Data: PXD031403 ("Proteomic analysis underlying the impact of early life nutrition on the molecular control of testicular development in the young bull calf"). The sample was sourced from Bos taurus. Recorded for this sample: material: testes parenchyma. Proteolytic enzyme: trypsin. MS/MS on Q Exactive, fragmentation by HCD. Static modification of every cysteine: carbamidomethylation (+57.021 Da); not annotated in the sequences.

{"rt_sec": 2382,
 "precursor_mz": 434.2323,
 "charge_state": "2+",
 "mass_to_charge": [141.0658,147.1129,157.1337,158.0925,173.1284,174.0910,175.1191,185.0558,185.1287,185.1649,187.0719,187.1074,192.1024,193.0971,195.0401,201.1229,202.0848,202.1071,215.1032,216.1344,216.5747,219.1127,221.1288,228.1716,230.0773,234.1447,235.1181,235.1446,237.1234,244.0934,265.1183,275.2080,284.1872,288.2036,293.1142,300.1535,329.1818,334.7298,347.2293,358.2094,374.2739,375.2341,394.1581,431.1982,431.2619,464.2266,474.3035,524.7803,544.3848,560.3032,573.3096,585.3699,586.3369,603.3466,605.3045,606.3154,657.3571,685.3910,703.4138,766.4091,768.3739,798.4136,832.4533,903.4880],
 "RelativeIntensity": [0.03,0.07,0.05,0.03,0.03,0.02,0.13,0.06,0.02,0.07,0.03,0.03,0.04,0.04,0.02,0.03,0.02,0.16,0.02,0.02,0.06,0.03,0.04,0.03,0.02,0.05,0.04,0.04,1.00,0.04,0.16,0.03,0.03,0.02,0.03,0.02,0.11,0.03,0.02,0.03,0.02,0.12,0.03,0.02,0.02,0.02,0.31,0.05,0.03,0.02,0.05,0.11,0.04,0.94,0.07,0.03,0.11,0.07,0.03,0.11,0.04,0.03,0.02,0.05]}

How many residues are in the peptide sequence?
It contains 7 residues.

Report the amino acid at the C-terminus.
R, arginine.

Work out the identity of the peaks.
158.0925 y(1)-NH3
173.1284 internal SL-CO
175.1191 y(1)
187.1074 internal VS
201.1229 internal SL
237.1234 a(2)
265.1183 b(2)
288.2036 y(2)
293.1142 internal YE
358.2094 y(3)-NH3
375.2341 y(3)
394.1581 b(3)
474.3035 y(4)
603.3466 y(5)
766.4091 y(6)

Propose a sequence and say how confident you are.
TYEVSLR
P(correct): 99%

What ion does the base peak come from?
At m/z 237.1234 the ion is a(2), which denotes the first 2 residues (TY), charge 1+, minus CO.

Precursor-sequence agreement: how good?
The m/z calculates to 434.2322, so the error is +0.3 ppm.

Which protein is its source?
DNA damage-binding protein 1 (DDB1, A1A4K3), residues 192 to 198.

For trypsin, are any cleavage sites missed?
None.